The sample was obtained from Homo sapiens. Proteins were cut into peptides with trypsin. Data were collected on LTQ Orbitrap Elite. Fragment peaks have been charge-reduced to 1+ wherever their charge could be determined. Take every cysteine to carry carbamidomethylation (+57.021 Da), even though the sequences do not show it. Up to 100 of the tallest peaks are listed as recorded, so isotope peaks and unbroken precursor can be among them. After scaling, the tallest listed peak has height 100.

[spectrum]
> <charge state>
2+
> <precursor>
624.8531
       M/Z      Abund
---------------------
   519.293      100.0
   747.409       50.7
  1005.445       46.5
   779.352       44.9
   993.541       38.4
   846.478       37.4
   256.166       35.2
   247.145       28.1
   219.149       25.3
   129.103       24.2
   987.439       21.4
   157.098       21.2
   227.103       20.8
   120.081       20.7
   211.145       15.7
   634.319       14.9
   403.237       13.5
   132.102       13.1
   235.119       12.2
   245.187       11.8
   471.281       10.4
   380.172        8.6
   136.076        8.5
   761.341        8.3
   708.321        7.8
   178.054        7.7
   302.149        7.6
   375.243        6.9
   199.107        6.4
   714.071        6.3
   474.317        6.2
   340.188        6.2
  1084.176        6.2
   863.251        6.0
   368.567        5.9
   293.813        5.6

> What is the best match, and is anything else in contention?
GVVFVIDPGFAK
P(correct): 99%

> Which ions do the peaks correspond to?
120.08 -> imm F, 129.10 -> a2, 157.10 -> b2, 219.15 -> VF-CO internal, 247.15 -> VF internal, 256.17 -> b3, 302.15 -> PGF internal, 375.24 -> a4, 403.24 -> b4, 519.29 -> y5, 634.32 -> y6, 747.41 -> y7, 846.48 -> y8, 993.54 -> y9

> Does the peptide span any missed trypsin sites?
Zero missed sites.

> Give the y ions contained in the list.
y5, y6, y7, y8 and y9.